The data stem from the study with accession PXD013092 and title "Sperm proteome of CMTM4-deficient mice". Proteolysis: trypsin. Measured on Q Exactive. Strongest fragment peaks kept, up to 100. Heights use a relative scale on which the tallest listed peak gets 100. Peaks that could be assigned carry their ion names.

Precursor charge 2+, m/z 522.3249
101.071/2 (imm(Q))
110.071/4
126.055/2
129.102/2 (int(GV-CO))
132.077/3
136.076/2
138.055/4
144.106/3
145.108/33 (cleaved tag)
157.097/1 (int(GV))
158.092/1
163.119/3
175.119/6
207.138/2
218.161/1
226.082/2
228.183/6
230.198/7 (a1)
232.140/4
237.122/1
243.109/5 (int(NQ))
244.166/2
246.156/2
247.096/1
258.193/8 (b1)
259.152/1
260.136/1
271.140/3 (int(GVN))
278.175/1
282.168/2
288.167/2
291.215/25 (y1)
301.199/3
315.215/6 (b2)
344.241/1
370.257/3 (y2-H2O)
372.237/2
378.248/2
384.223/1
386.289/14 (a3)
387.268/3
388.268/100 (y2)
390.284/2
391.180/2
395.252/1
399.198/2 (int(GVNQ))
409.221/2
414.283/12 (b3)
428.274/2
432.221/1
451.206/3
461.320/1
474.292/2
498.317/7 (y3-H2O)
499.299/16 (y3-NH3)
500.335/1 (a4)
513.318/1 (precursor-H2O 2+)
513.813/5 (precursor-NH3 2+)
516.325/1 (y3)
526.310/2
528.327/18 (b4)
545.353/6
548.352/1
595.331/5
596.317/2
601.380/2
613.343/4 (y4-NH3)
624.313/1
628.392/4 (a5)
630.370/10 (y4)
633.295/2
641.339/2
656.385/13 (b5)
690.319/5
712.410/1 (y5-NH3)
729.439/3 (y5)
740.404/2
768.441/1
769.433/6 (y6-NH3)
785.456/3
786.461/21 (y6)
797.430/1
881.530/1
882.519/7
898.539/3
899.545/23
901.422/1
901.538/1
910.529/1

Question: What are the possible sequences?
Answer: (+144.10)-IGVNQPK(+144.10) (near certain, 99%)

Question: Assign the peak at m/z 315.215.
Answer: m/z 315.215 is due to b2, that is, the first 2 residues (IG), charge 1+.

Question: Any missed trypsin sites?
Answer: None present.

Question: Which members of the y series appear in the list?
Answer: y1, y2, y3, y4, y5 and y6.